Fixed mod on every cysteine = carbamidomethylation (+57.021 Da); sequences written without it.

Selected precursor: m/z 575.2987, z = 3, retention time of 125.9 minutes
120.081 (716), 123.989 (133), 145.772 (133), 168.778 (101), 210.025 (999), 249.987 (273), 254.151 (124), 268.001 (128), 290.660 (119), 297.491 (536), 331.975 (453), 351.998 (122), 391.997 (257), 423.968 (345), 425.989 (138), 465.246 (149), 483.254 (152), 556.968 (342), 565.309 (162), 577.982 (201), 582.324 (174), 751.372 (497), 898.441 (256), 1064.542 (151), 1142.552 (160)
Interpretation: VPGLNTPFFGEFDRK, probability 90%
Chemical formula: C81H118N20O22
Calculated mass: 1722.8730 Da
Precursor error: +0.8 ppm
Share of listed intensity explained: 33%
Order not fixed by the main ion series: V1-G3, L4-T6, P7-F8, G10-E11, F12-K15
Labelled peaks: 120.08 (imm F) | 751.37 (y6) | 898.44 (y7) | 582.32 (b6) | 565.31 (y4) | 1142.55 (y9) | 483.25 (internal PGLNT) | 254.15 (b3)

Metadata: The study covers Leishmania tarentolae and Trypanosoma cruzi cruzi. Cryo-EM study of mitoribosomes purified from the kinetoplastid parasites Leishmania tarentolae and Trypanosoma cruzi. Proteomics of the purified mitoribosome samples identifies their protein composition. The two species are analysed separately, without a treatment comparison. The protease here was trypsin. The data come from Q Exactive.